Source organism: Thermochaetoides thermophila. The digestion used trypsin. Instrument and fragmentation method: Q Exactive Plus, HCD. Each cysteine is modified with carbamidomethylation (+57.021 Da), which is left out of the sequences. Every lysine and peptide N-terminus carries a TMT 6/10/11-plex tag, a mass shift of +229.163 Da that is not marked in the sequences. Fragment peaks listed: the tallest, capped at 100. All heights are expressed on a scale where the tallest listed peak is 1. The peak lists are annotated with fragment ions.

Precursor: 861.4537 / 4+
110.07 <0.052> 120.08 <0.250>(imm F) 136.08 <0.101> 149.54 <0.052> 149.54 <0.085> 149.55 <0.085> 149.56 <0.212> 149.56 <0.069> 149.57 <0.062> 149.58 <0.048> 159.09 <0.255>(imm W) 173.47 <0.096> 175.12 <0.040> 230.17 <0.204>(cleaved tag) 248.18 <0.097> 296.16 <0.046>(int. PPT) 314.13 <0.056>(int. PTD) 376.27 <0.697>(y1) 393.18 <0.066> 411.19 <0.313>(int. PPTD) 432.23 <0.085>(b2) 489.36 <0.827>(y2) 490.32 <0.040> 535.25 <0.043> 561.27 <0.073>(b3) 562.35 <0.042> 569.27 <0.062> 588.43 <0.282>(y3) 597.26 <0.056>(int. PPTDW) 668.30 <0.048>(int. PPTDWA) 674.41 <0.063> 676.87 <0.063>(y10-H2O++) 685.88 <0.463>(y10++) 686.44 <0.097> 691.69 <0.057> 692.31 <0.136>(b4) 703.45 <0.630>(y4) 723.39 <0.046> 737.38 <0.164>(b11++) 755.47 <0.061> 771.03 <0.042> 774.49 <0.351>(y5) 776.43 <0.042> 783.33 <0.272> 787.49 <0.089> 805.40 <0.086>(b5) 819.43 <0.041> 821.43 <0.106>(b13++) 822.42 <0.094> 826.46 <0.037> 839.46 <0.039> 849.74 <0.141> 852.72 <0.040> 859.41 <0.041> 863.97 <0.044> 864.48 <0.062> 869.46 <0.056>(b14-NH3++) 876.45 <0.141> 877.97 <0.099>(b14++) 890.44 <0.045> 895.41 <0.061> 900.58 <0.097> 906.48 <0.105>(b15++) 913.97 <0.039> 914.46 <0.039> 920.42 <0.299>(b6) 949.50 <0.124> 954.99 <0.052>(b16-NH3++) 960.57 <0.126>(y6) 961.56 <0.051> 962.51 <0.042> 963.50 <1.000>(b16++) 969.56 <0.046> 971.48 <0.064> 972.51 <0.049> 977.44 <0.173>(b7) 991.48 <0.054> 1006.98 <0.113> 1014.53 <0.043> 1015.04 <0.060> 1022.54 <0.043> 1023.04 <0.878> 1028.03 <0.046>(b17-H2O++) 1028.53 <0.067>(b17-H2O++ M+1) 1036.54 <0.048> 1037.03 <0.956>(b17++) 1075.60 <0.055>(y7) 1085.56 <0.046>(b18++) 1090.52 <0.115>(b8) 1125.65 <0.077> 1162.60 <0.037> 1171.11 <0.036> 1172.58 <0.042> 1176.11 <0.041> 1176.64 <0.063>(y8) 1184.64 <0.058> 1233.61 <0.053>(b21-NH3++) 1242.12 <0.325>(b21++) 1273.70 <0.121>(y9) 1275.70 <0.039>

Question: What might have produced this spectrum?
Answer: SDEMIN[+0.9840]GIINRPALGNFPPTDWADVLK [very strong]

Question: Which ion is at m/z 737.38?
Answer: m/z 737.38 = b11++; the first 11 residues (SDEMINGIINR), charge 2+.